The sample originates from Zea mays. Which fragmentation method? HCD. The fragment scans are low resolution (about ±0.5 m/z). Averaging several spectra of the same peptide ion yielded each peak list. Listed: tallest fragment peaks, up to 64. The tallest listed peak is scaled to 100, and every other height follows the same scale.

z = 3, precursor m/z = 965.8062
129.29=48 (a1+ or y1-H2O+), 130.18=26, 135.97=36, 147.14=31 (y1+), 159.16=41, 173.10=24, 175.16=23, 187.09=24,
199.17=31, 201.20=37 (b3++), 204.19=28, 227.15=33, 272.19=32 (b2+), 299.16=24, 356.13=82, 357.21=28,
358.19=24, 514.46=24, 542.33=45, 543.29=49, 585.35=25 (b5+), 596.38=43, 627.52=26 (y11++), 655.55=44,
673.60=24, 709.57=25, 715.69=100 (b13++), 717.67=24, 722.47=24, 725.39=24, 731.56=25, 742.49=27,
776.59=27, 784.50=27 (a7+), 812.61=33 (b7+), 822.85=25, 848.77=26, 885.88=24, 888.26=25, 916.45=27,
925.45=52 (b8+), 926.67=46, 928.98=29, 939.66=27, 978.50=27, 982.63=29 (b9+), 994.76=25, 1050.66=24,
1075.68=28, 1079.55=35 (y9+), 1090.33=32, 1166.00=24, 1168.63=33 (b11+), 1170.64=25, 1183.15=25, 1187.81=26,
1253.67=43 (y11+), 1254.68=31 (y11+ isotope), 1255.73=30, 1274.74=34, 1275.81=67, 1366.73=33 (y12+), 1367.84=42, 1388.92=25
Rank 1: RDEAINLLGADN[Deamidated]FVISSDTQQMESLK
How sure: strong, 90%
Mods: deamidation on N12
Calculated monoisotopic mass: 2894.3968 Da
Residues the ladder does not order: R1-D2, A4-I5, N6-L7, A10-D11, N12-F13, D18-L25